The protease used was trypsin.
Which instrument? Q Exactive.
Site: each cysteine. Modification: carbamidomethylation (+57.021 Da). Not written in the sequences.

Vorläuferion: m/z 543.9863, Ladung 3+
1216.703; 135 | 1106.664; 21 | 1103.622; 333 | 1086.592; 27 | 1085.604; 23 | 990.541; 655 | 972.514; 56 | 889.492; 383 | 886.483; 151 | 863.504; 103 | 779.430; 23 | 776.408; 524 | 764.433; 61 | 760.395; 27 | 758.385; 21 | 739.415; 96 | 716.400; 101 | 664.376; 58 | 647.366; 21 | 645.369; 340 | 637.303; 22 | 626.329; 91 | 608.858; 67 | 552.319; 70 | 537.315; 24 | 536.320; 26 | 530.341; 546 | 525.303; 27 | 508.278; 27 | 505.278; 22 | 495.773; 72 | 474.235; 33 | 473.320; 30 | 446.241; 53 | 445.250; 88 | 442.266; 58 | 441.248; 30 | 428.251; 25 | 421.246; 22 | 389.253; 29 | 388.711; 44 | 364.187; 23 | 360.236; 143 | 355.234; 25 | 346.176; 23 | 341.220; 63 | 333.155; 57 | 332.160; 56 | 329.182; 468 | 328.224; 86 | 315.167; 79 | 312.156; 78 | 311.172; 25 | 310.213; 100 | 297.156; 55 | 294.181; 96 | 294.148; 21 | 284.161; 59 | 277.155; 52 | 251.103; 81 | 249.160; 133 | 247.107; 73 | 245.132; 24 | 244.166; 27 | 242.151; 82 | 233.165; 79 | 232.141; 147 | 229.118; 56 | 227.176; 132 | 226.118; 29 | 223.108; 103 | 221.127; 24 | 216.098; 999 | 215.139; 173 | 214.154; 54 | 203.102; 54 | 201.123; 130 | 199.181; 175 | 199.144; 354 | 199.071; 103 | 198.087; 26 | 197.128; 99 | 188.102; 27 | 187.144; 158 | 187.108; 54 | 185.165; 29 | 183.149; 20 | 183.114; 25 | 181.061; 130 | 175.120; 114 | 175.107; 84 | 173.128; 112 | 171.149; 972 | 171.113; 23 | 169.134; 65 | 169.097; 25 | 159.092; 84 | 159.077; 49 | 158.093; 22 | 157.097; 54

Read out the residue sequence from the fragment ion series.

Taking the precursor at m/z 543.9863 with its charge of 3+, we get a neutral mass of 1628.937 Da.

Reading from the C-terminal end, the y series starts at water plus a proton (19.018):
y1 175.120: +156.102 = R
y2 232.141: +57.021 = G
y3 360.236: +128.095 = K
y4 473.320: +113.084 = L/I
y5 530.341: +57.021 = G
y6 645.369: +115.028 = D
y7 776.408: +131.039 = M
y8 889.492: +113.084 = L/I
y9 990.541: +101.049 = T
y10 1103.622: +113.081 = L/I
y11 1216.703: +113.081 = L/I
Interval from the last y ion to the full peptide (MH+): 413.24 = an unassigned stretch

These singly charged ions give only part of the sequence: <gap 413.24>LLTLMDGLKGR. Mass does not tell L from I, so L stands for either.

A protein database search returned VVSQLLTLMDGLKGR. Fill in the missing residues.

- VVSQ: calculated 413.227, observed 413.24
The peptide's calculated mass is 1628.928 Da.

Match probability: 0.99
Fragment matches: 158.093 = y1-NH3, 169.097 = int. VS-H2O, 171.113 = int. GL, 171.149 = a2, 175.120 = y1, 187.108 = int. VS, 187.144 = int. LT-CO, 188.102 = int. SQ-CO, 197.128 = int. LT-H2O, 198.087 = int. SQ-H2O, 199.144 = b2, 199.181 = int. LL-CO, 214.154 = int. QL-CO, 215.139 = int. LT, 216.098 = int. SQ, 227.176 = int. LL, 232.141 = y2, 242.151 = int. QL, 245.132 = int. LM, 297.156 = int. VSQ-H2O, 310.213 = int. LLT-H2O, 311.172 = int. SQL-H2O, 315.167 = int. VSQ, 328.224 = int. LLT, 329.182 = int. SQL, 355.234 = int. QLL, 360.236 = y3, 388.711 = y7²⁺, 428.251 = int. VSQL, 442.266 = int. SQLL, 445.250 = y8²⁺, 473.320 = y4, 495.773 = y9²⁺, 530.341 = y5, 552.319 = y10²⁺, 608.858 = y11²⁺, 645.369 = y6, 664.376 = y12-NH3²⁺, 716.400 = y13²⁺, 776.408 = y7, 889.492 = y8, 990.541 = y9, 1086.592 = y10-NH3, 1103.622 = y10, 1216.703 = y11